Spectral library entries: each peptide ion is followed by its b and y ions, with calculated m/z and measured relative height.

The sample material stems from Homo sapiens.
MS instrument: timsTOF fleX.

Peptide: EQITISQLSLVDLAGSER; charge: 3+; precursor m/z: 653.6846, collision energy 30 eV
258.108  31 (b2), 371.193  49 (b3), 391.194  48 (y3), 448.215  47 (y4), 472.240  41 (b4),
519.252  37 (y5), 585.324  100 (b5), 632.336  37 (y6), 672.356  5 (b6), 687.865  40 (y13^2+),
744.407  23 (y14^2+), 747.363  63 (y7), 800.415  24 (b7), 846.432  52 (y8), 913.499  19 (b8),
959.516  45 (y9), 1000.531  22 (b9), 1046.548  28 (y10), 1212.683  40 (b11), 1327.710  30 (b12),
1374.722  19 (y13)

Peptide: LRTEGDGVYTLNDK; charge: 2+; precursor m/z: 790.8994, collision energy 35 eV
262.140  46 (y2), 376.183  39 (y3), 489.267  27 (y4), 500.283  38 (b4), 557.304  36 (b5),
590.314  36 (y5), 672.331  100 (b6), 729.353  35 (b7), 753.378  50 (y6), 828.421  40 (b8),
852.446  18 (y7), 909.468  76 (y8), 991.484  29 (b9), 1081.516  23 (y10), 1092.532  26 (b10),
1205.616  50 (b11), 1210.559  6 (y11), 1311.606  5 (y12), 1319.659  30 (b12), 1434.686  16 (b13)

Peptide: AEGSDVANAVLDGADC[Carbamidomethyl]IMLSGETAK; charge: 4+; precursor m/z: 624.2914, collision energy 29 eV
505.262  45 (y5), 559.236  47 (b6), 592.294  66 (y6), 630.273  40 (b7), 705.378  31 (y7),
734.326  100 (y14^2+), 744.316  42 (b8), 790.868  32 (y15^2+), 815.353  50 (b9), 836.418  47 (y8),
914.421  18 (b10), 949.502  44 (y9), 1027.505  8 (b11)

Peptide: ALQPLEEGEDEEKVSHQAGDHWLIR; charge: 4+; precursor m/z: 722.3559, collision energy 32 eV
313.187  68 (b3), 401.287  51 (y3), 410.240  62 (b4), 523.324  42 (b5), 587.366  61 (y4),
660.334  54 (y11^2+), 709.868  100 (y12^2+), 724.425  39 (y5), 896.423  58 (b16^2+), 896.474  64 (y7),
960.453  33 (b17^2+), 960.472  10 (y16^2+), 1118.025  89 (y19^2+), 1182.546  49 (y20^2+), 1232.628  37 (y10)

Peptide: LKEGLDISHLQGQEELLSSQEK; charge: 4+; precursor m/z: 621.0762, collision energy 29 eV
346.185  53 (y6^2+), 371.229  35 (b3), 404.214  19 (y3), 428.250  22 (b4), 467.248  55 (y8^2+),
491.246  26 (y4), 497.272  35 (b9^2+), 541.334  4 (b5), 578.278  100 (y5), 617.843  33 (b11^2+),
646.354  38 (b12^2+), 656.361  29 (b6), 688.339  34 (y12^2+), 691.362  99 (y6), 710.383  50 (b13^2+),
769.445  13 (b7), 774.904  37 (b14^2+), 804.446  60 (y7), 839.426  97 (b15^2+), 856.477  24 (b8),
895.968  22 (b16^2+), 913.468  5 (y16^2+), 933.489  32 (y8), 993.536  36 (b9), 1062.531  18 (y9),
1106.620  4 (b10)

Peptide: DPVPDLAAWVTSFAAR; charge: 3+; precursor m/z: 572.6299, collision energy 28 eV
213.087  36 (b2), 317.193  12 (y3), 326.674  41 (y6^2+), 464.262  21 (y4), 469.248  28 (y8^2+),
524.235  40 (b5), 551.294  52 (y5), 637.319  33 (b6), 652.341  100 (y6), 654.341  47 (y12^2+),
702.867  23 (y13^2+), 708.356  38 (b7), 751.410  76 (y7), 752.401  40 (y14^2+), 779.393  95 (b8),
937.489  11 (y8), 965.473  11 (b9), 1008.526  26 (y9), 1064.541  19 (b10)

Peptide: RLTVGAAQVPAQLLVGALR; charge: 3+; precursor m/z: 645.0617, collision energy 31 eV
416.262  51 (y4), 448.769  40 (b9^2+), 497.296  36 (b10^2+), 515.330  35 (y5), 519.327  41 (y10^2+),
527.330  31 (b5), 596.844  39 (b12^2+), 598.367  85 (b6), 628.414  32 (y6), 669.404  21 (b7),
709.928  23 (b14^2+), 741.498  35 (y7), 797.463  26 (b8), 869.557  34 (y8), 896.531  100 (b9),
940.594  22 (y9), 1037.647  6 (y10)

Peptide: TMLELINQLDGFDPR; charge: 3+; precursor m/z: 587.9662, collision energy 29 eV
272.172  100 (y2), 475.222  23 (b4), 531.254  21 (y9^2+), 588.306  35 (b5), 591.289  12 (y5),
701.390  5 (b6), 706.315  34 (y6), 815.433  20 (b7), 819.400  19 (y7), 943.492  16 (b8),
947.458  46 (y8), 1061.501  15 (y9)